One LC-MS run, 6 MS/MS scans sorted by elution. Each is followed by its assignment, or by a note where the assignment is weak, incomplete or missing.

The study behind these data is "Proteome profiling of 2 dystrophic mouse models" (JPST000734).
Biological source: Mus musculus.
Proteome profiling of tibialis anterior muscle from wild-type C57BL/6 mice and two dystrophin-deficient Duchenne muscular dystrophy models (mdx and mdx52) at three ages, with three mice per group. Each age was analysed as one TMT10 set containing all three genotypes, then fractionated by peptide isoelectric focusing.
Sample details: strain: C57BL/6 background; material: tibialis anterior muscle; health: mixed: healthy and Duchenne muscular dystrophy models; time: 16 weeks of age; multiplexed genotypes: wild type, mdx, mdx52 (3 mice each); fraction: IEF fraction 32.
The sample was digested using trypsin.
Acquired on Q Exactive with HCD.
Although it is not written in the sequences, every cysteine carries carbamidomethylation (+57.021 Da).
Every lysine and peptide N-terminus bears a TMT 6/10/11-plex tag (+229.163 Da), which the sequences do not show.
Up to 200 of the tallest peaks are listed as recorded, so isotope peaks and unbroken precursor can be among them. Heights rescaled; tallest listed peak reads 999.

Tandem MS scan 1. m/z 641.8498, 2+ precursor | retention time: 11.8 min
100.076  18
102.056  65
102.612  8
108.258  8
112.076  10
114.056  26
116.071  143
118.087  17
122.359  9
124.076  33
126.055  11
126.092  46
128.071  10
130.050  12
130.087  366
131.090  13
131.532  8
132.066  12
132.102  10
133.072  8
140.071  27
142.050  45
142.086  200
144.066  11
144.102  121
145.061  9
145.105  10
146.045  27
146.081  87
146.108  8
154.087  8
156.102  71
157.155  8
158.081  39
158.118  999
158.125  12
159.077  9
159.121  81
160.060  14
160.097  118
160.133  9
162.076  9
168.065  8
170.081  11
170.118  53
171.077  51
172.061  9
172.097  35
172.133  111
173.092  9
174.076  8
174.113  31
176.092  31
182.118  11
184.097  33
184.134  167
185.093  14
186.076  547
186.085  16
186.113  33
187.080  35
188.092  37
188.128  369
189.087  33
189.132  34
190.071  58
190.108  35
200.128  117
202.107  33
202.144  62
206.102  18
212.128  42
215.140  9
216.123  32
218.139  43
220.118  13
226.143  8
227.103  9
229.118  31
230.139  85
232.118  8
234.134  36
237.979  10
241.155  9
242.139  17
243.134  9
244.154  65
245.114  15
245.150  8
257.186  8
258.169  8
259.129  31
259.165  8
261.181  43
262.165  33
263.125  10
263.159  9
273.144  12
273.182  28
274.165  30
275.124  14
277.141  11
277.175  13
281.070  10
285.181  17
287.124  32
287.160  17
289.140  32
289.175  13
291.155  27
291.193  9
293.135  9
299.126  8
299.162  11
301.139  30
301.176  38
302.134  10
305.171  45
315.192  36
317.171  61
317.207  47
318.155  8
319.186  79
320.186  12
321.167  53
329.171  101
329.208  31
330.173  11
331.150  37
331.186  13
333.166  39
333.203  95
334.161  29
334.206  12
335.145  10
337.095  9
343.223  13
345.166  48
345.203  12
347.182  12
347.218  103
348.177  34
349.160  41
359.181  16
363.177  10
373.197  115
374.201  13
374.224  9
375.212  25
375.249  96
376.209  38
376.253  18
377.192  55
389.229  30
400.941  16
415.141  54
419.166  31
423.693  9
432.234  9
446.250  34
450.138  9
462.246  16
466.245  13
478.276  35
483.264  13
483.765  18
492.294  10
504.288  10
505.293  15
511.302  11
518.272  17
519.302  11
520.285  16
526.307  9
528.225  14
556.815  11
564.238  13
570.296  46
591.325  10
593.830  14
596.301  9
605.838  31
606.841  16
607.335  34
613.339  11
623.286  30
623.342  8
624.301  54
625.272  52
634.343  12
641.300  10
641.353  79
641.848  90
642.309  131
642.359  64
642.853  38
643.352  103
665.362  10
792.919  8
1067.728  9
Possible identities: unassigned

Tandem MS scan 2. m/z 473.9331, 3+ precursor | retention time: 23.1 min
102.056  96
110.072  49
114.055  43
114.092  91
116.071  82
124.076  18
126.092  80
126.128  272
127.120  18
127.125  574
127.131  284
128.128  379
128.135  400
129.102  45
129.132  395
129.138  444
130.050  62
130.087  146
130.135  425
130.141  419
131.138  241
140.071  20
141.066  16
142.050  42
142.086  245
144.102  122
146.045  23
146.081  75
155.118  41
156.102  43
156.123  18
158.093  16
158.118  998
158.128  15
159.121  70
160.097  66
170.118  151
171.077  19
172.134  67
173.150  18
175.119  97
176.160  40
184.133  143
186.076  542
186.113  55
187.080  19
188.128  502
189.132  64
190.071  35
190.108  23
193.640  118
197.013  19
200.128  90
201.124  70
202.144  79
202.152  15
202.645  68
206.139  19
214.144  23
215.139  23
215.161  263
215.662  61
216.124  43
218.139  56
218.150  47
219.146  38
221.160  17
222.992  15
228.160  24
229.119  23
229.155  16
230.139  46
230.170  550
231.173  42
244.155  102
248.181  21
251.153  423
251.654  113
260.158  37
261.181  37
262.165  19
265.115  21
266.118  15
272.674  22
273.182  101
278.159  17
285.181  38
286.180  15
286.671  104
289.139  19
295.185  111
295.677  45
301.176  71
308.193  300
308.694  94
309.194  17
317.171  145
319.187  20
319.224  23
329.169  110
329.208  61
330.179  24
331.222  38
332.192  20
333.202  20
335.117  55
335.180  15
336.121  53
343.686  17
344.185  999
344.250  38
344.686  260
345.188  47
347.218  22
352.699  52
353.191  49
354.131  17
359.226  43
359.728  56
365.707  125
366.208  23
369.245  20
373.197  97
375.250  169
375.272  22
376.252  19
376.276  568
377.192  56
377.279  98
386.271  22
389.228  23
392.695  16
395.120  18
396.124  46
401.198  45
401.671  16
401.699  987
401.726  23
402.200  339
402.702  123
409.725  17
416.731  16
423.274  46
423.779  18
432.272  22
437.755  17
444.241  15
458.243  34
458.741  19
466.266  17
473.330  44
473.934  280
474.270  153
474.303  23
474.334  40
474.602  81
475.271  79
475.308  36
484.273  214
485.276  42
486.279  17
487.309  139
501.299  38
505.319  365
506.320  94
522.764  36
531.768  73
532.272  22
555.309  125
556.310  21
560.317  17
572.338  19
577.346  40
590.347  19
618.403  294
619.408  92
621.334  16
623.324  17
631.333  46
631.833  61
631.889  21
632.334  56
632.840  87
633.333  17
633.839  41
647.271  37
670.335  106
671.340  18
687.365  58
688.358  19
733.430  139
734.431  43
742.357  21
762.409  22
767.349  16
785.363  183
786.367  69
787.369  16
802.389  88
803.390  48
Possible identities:
1) RDADDLEK (99%)
PTMs: only the fixed ones
Share of listed intensity explained: 57%
Ion assignments:
y1: 376.276
y2: 505.319
y3: 618.403
y4: 733.430
b1: 386.271
b1²⁺: 193.640
b2: 501.299
b2²⁺: 251.153
b3: 572.338
b3²⁺: 286.671
b4: 687.365
b4²⁺: 344.185
b5: 802.389
b5²⁺: 401.699
b6²⁺: 458.243
b7²⁺: 522.764
y2-H2O: 487.309
y2-H2O²⁺: 244.155
b2-NH3: 484.273
b3-NH3: 555.309
b3-NH3²⁺: 278.159
b4-NH3: 670.335
b4-H2O²⁺: 335.180
b5-NH3: 785.363
b5-H2O²⁺: 392.695
p³⁺: 473.934
internal-DL-CO: 201.124
internal-DL: 229.119
imm E: 102.056
intact tag: 230.170
tag reporter: 126.128
tag reporter: 127.120
tag reporter: 127.125
tag reporter: 127.131
tag reporter: 128.128
tag reporter: 128.135
tag reporter: 129.132
tag reporter: 129.138
tag reporter: 130.135
tag reporter: 130.141
tag reporter: 131.138
intact tag iso1: 231.173
b2²⁺ iso1: 251.654
b4²⁺ iso1: 344.686
b4²⁺ iso2: 345.188
y1 iso1: 377.279
b5²⁺ iso1: 402.200
b5²⁺ iso2: 402.702
b6²⁺ iso1: 458.741
p³⁺ iso1: 474.270
p³⁺ iso2: 474.602
b2-NH3 iso1: 485.276
b2-NH3 iso2: 486.279
y2 iso1: 506.320
b3-NH3 iso1: 556.310
y3 iso1: 619.408
b4-NH3 iso1: 671.340
y4 iso1: 734.431
b5-NH3 iso1: 786.367
b5-NH3 iso2: 787.369
b5 iso1: 803.390

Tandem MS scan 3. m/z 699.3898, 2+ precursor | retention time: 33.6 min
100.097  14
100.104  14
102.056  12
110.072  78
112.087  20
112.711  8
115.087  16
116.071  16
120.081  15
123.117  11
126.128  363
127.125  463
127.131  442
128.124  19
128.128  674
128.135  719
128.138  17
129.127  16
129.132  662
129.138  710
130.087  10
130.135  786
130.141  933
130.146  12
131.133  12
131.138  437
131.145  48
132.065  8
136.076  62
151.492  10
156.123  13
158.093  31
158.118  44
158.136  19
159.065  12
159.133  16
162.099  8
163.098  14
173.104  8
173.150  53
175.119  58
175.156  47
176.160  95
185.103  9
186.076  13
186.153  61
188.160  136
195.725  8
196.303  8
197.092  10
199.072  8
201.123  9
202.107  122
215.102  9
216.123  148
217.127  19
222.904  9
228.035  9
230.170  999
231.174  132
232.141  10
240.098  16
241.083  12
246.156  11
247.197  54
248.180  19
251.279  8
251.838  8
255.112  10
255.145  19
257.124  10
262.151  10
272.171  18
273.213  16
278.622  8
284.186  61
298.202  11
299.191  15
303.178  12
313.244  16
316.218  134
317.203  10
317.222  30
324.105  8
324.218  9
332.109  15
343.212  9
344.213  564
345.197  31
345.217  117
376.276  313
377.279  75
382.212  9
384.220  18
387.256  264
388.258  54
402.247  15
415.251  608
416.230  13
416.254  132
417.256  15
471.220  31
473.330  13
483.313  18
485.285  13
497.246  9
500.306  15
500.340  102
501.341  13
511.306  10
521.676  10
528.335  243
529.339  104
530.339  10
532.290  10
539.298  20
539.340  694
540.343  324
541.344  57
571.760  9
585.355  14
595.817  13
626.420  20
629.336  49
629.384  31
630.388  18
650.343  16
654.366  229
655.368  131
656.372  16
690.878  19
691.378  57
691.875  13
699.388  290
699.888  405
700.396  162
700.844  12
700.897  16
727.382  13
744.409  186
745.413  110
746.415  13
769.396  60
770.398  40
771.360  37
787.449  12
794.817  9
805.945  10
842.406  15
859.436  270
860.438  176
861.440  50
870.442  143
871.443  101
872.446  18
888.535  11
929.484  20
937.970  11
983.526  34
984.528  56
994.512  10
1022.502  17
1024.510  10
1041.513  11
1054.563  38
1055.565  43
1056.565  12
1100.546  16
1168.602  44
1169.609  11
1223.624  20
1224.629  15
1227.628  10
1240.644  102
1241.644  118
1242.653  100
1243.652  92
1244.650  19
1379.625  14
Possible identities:
1) NAITDDYK (99%)
PTMs: only the fixed ones
Share of listed intensity explained: 82%
Ion assignments:
y1: 376.276
y2: 539.340
y3: 654.366
y4: 769.396
y5: 870.442
y6: 983.526
y7: 1054.563
b1: 344.213
b2: 415.251
b3: 528.335
b4: 629.384
b5: 744.409
b6: 859.436
b7: 1022.502
b3-NH3: 511.306
b5-NH3: 727.382
b6-NH3: 842.406
a1: 316.218
a2: 387.256
a3: 500.340
p-NH3²⁺: 690.878
p²⁺: 699.388
internal-TDD: 332.109
imm Y: 136.076
intact tag: 230.170
tag reporter: 126.128
tag reporter: 127.125
tag reporter: 127.131
tag reporter: 128.124
tag reporter: 128.128
tag reporter: 128.135
tag reporter: 128.138
tag reporter: 129.127
tag reporter: 129.132
tag reporter: 129.138
tag reporter: 130.135
tag reporter: 130.141
tag reporter: 130.146
tag reporter: 131.133
tag reporter: 131.138
tag reporter: 131.145
intact tag iso1: 231.174
a1 iso1: 317.222
b1 iso1: 345.217
y1 iso1: 377.279
a2 iso1: 388.258
b2 iso1: 416.254
b2 iso2: 417.256
a3 iso1: 501.341
b3 iso1: 529.339
b3 iso2: 530.339
y2 iso1: 540.343
y2 iso2: 541.344
b4 iso1: 630.388
y3 iso1: 655.368
y3 iso2: 656.372
p²⁺ iso1: 699.888
b5 iso1: 745.413
b5 iso2: 746.415
y4 iso1: 770.398
b6 iso1: 860.438
b6 iso2: 861.440
y5 iso1: 871.443
y5 iso2: 872.446
y7 iso1: 1055.565
y7 iso2: 1056.565

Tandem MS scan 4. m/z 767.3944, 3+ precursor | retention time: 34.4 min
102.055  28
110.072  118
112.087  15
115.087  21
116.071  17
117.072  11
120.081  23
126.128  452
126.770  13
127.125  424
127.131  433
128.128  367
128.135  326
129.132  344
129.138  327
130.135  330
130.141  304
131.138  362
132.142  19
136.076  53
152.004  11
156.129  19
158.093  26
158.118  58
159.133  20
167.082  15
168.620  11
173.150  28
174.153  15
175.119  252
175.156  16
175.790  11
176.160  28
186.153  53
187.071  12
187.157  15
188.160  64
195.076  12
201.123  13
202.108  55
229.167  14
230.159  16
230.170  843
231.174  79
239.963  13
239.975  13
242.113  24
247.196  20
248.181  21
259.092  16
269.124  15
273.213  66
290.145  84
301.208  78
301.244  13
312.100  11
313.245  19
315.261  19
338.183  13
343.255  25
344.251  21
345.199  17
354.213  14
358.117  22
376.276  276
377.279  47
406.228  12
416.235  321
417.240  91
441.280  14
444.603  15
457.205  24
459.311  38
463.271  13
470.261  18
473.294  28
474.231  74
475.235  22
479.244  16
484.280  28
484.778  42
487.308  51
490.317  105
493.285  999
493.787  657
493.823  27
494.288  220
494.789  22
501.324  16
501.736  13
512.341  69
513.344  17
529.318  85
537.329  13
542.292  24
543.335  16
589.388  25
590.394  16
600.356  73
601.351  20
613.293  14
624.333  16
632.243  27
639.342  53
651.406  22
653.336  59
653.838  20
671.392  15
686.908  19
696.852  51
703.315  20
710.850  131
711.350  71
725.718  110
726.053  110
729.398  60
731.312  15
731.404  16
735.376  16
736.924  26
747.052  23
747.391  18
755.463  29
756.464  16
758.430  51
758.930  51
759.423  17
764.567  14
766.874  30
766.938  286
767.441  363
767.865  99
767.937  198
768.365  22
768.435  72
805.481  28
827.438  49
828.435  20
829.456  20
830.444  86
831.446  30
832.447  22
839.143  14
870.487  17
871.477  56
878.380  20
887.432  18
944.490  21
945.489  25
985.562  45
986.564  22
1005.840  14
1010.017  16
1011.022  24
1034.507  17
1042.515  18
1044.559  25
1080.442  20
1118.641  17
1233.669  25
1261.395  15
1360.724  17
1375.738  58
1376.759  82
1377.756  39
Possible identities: no peptide assigned
Seems to contain ions of: ADIAESQVNK, 2+, precursor 766.94. Ions: y1 376.276, b2 416.235, y2 490.317, b3 529.318, y3 589.388, b4 600.356, b5 729.398, b7 944.490

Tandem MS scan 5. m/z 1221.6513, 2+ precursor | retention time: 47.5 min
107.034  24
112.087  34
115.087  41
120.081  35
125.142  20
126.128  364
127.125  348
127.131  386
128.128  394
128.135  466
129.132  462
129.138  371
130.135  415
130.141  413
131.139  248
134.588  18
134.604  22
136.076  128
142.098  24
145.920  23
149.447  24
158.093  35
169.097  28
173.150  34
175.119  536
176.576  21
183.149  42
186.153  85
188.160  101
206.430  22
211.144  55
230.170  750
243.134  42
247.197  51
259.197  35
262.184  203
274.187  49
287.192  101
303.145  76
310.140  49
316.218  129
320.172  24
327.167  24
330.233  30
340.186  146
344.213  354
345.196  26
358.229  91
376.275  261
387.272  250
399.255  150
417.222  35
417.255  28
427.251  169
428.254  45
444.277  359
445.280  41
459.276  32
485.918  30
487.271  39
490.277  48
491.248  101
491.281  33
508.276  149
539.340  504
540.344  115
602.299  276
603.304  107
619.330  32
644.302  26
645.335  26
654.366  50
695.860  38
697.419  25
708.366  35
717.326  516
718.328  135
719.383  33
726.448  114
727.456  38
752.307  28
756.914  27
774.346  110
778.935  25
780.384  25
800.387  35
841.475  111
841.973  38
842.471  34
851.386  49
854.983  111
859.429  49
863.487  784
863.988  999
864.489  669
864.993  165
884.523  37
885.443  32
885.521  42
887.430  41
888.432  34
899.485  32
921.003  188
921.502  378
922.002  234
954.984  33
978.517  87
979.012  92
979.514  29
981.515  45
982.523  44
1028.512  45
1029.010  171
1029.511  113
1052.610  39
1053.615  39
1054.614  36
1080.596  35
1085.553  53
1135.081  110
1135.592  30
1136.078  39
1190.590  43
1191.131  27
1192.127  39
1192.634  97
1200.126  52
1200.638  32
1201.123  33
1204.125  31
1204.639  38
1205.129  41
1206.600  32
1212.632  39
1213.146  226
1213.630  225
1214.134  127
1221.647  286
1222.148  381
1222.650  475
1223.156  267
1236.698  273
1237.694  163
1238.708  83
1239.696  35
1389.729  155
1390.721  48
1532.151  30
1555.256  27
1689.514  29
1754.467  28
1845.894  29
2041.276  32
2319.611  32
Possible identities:
1) GAEDDGIYRPSPAGTPLELVR (99%)
PTMs: only the fixed ones
Share of listed intensity explained: 69%
Ion assignments:
y1: 175.119
y2: 274.187
y3: 387.272
y6: 726.448
y8: 884.523
y10: 1052.610
y12: 1236.698
y16²⁺: 863.487
y17²⁺: 921.003
y18²⁺: 978.517
b1: 287.192
b2: 358.229
b3: 487.271
b4: 602.299
b5: 717.326
b6: 774.346
b7: 887.430
b9: 1206.600
b18²⁺: 1028.512
y1-NH3: 158.093
y16-NH3²⁺: 854.983
b17-H2O²⁺: 954.984
a1: 259.197
a2: 330.233
a3: 459.276
p-H2O²⁺: 1212.632
p-NH3²⁺: 1213.146
p²⁺: 1221.647
internal-PAGT: 327.167
internal-PLE: 340.186
internal-YRP: 417.222
internal-GIYR: 490.277
imm R-NH3: 112.087
imm Y: 136.076
intact tag: 230.170
tag reporter: 126.128
tag reporter: 127.125
tag reporter: 127.131
tag reporter: 128.128
tag reporter: 128.135
tag reporter: 129.132
tag reporter: 129.138
tag reporter: 130.135
tag reporter: 130.141
tag reporter: 131.139
internal-GIYR iso1: 491.281
b4 iso1: 603.304
b5 iso1: 718.328
y6 iso1: 727.456
y16²⁺ iso1: 863.988
y16²⁺ iso2: 864.489
y16²⁺ iso3: 864.993
y8 iso1: 885.521
b7 iso1: 888.432
y17²⁺ iso1: 921.502
y17²⁺ iso2: 922.002
y18²⁺ iso1: 979.012
y18²⁺ iso2: 979.514
y10 iso1: 1053.615
y10 iso2: 1054.614
p²⁺ iso1: 1222.148
p²⁺ iso2: 1222.650
p²⁺ iso3: 1223.156
y12 iso1: 1237.694

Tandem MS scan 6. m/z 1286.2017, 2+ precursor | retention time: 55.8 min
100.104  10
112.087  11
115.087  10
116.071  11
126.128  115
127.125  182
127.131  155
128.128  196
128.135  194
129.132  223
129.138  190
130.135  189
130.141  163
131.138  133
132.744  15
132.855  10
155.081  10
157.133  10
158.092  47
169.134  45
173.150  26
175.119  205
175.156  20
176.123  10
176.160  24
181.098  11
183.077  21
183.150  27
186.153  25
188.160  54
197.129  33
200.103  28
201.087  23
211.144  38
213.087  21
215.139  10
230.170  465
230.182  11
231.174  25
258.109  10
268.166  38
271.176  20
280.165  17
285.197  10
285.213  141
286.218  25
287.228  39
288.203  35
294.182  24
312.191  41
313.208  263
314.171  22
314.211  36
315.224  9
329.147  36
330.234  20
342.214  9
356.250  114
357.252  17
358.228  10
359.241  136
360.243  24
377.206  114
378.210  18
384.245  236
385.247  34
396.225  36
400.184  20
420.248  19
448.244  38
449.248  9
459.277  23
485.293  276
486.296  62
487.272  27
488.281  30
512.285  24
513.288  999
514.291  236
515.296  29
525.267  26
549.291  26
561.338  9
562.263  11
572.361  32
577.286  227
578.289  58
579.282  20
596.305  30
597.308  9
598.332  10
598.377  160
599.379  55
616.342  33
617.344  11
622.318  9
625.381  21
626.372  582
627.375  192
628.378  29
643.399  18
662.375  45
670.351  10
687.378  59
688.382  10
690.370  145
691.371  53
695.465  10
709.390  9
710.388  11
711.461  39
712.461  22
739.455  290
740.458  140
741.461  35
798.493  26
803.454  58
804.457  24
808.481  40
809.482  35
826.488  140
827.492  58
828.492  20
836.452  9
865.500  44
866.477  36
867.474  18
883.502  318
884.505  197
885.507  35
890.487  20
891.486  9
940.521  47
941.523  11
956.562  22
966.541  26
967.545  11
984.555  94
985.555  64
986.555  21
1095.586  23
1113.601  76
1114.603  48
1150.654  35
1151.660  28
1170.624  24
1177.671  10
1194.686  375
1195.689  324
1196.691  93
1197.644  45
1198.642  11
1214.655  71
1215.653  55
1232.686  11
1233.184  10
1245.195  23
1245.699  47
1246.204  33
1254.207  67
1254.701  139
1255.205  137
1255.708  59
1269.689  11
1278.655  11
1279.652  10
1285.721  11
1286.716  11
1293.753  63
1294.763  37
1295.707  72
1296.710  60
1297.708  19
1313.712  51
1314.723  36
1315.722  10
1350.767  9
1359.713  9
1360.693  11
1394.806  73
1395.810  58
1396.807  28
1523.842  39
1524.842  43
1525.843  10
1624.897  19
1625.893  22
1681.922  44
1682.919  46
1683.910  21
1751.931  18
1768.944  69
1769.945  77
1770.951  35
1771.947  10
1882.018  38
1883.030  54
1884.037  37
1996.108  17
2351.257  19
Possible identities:
1) M[Oxidation]AEILSGTETVPLTPVAQEALR (99%)
PTMs: oxidation on M1
Share of listed intensity explained: 79%
Ion assignments:
y1: 175.119
y2: 288.203
y3: 359.241
y4: 488.281
y5: 616.342
y6: 687.378
y8: 883.502
y9: 984.555
y11: 1194.686
y12: 1293.753
y13: 1394.806
y14: 1523.842
y15: 1624.897
y16: 1681.922
y17: 1768.944
y18: 1882.018
b1: 377.206
b2: 448.244
b3: 577.286
b4: 690.370
b5: 803.454
b6: 890.487
b10: 1278.655
y1-NH3: 158.092
y2-NH3: 271.176
y3-NH3: 342.214
y5-H2O: 598.332
y6-NH3: 670.351
y8-NH3: 866.477
y9-H2O: 966.541
y17-NH3: 1751.931
b2-CH4SO: 384.245
b3-CH4SO: 513.288
b4-CH4SO: 626.372
b5-CH4SO: 739.455
b6-CH4SO: 826.488
b9-CH4SO: 1113.601
b10-CH4SO: 1214.655
b11-CH4SO: 1313.712
b11-H2O: 1359.713
a2: 420.248
a3: 549.291
a4: 662.375
p-CH4SO²⁺: 1254.207
internal-PVA: 268.166
internal-PLT-H2O: 294.182
internal-PLT: 312.191
internal-AEI: 314.171
internal-ILS: 314.211
internal-AQE: 329.147
internal-PVAQ: 396.225
internal-AQEA: 400.184
internal-PVAQE: 525.267
internal-PVAQEA: 596.305
imm R-NH3: 112.087
intact tag: 230.170
tag reporter: 126.128
tag reporter: 127.125
tag reporter: 127.131
tag reporter: 128.128
tag reporter: 128.135
tag reporter: 129.132
tag reporter: 129.138
tag reporter: 130.135
tag reporter: 130.141
tag reporter: 131.138
y1 iso1: 176.123
intact tag iso1: 231.174
y3 iso1: 360.243
b1 iso1: 378.210
b2-CH4SO iso1: 385.247
b2 iso1: 449.248
b3-CH4SO iso1: 514.291
b3-CH4SO iso2: 515.296
b3 iso1: 578.289
internal-PVAQEA iso1: 597.308
y5 iso1: 617.344
b4-CH4SO iso1: 627.375
b4-CH4SO iso2: 628.378
y6 iso1: 688.382
b4 iso1: 691.371
b5-CH4SO iso1: 740.458
b5-CH4SO iso2: 741.461
b5 iso1: 804.457
b6-CH4SO iso1: 827.492
b6-CH4SO iso2: 828.492
y8-NH3 iso1: 867.474
y8 iso1: 884.505
y8 iso2: 885.507
b6 iso1: 891.486
y9-H2O iso1: 967.545
y9 iso1: 985.555
y9 iso2: 986.555
b9-CH4SO iso1: 1114.603
y11 iso1: 1195.689
y11 iso2: 1196.691
b10-CH4SO iso1: 1215.653
p-CH4SO²⁺ iso1: 1254.701
p-CH4SO²⁺ iso2: 1255.205
p-CH4SO²⁺ iso3: 1255.708
b10 iso1: 1279.652
y12 iso1: 1294.763
b11-CH4SO iso1: 1314.723
b11-CH4SO iso2: 1315.722
y13 iso1: 1395.810
y13 iso2: 1396.807
y14 iso1: 1524.842
y14 iso2: 1525.843
y15 iso1: 1625.893
y16 iso1: 1682.919
y16 iso2: 1683.910
y17 iso1: 1769.945
y17 iso2: 1770.951
y17 iso3: 1771.947
y18 iso1: 1883.030
y18 iso2: 1884.037